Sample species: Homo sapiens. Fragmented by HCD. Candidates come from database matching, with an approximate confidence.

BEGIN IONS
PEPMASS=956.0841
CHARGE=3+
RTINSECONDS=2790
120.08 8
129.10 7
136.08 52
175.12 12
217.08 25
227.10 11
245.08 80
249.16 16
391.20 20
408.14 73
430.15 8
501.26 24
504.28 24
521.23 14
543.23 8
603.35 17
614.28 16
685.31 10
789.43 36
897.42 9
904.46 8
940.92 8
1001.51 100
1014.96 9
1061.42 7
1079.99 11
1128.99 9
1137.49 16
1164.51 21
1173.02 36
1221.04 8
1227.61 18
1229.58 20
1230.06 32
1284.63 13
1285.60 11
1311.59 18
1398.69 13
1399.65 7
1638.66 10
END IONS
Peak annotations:
- y1, 175.12
- y3, 391.20
- y4, 504.28
- y5, 603.35
- y6, 789.43
- y7, 904.46
- y8, 1001.51
- y8++, 501.26
- y10, 1227.61
- y11, 1284.63
- y12, 1398.69
- y15++, 897.42
- y16++, 940.92
- y18++, 1079.99
- y19++, 1137.49
- y20++, 1173.02
- y21++, 1229.58
- b2, 245.08
- b3, 408.14
- b4, 521.23
- b14, 1638.66
- y19-NH3++, 1128.99
- y20-NH3++, 1164.51
- y21-NH3++, 1221.04
- a2, 217.08
- internal-PE, 227.10
- imm(F), 120.08
- imm(Y), 136.08
Top hit: DEYIADMFSHEENGPEPDWVLSER selected as M+1 (90%)
Species: Homo sapiens; Measured neutral mass: 2865.230 Da (M+1 peak)